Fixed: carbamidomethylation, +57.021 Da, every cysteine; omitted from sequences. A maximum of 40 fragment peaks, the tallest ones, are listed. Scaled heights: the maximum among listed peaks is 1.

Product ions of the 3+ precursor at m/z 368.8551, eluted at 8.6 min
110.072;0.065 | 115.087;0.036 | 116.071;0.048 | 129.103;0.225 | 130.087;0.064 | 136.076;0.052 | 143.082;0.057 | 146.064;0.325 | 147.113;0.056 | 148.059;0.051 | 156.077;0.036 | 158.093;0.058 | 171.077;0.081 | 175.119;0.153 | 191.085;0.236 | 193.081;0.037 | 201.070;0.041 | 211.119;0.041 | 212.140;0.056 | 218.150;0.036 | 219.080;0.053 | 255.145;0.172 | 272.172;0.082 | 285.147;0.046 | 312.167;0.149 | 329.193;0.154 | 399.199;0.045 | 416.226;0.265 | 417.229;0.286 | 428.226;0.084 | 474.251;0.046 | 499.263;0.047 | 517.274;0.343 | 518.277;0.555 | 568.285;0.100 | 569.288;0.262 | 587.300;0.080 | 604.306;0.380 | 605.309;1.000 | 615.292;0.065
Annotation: 129.103 y1-H2O; 130.087 y1-NH3; 147.113 y1; 211.119 b2-NH3; 218.150 y2; 428.226 b4; 499.263 b5
Putative IDs:
1. ARAEAEQMAK (probable, 90%)
Chemical formula: C44H77N15O16S
Calculated monoisotopic mass: 1103.5393 Da
Error: +3.7 ppm
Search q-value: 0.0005
Protein match: Flotillin-1 (Flot1, O08917)
Location: 331-340
Precursor neutral mass: 1103.543 Da

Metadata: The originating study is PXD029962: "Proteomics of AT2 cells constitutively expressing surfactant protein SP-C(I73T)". Organism of origin: Mus musculus. AT2 cells isolated, proteins extracted by MPLEx, reduced, alkylated, trypsin digested, C18 desalted; nanoLC (70 cm C18) on Q Exactive HF-X, data-dependent HCD, label-free. Conditions of this sample: strain: C57BL/6J; material: isolated lung alveolar type 2 cells; genotype: wild type (WT/CreERT). The peptides result from digestion with trypsin. Fragmented using HCD.